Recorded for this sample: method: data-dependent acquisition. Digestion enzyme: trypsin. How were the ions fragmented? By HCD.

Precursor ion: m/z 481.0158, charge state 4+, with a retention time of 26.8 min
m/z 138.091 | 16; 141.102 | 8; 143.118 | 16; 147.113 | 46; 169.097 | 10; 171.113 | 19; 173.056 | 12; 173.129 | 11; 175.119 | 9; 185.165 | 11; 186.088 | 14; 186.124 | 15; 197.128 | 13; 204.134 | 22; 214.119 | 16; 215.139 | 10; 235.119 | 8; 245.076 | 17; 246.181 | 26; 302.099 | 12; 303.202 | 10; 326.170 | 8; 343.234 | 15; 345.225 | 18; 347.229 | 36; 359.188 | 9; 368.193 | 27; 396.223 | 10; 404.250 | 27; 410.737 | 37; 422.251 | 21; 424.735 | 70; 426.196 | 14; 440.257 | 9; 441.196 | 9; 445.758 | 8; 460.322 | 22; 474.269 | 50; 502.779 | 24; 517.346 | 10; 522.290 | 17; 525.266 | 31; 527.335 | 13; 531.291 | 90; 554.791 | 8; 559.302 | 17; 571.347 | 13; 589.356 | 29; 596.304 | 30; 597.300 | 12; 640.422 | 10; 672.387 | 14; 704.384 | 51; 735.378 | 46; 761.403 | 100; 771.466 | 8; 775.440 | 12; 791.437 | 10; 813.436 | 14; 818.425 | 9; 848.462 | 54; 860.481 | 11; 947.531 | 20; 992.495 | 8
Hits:
#1 [+57.0215]-VKHPSEIVNVGDEITVK - 0.40
#2 VKH[+57.0215]PSEIVNVGDEITVK - 0.20
#3 VK[+57.0215]HPSEIVNVGDEITVK - 0.10
#4 another sequence or form - 0.30
These differ only in where the modification sits.
Measured neutral mass: 1920.034 Da
Peak annotations for the leading candidate: y7 (761.403); b9²⁺ (531.291); b7²⁺ (424.735); b7 (848.462); y6 (704.384); b8²⁺ (474.269); y1 (147.113); b6 (735.378); y3 (347.229); y5 (589.356); b6²⁺ (368.193); y2 (246.181); b3 (422.251); b8 (947.531); internal-DE (245.076); b9-H2O²⁺ (522.290); internal-VN (214.119); internal-VN-CO (186.124); y5-H2O (571.347); internal-IT-H2O (197.128); internal-GDE (302.099); internal-GD (173.056); internal-IT (215.139); b6-H2O²⁺ (359.188); internal-HP (235.119)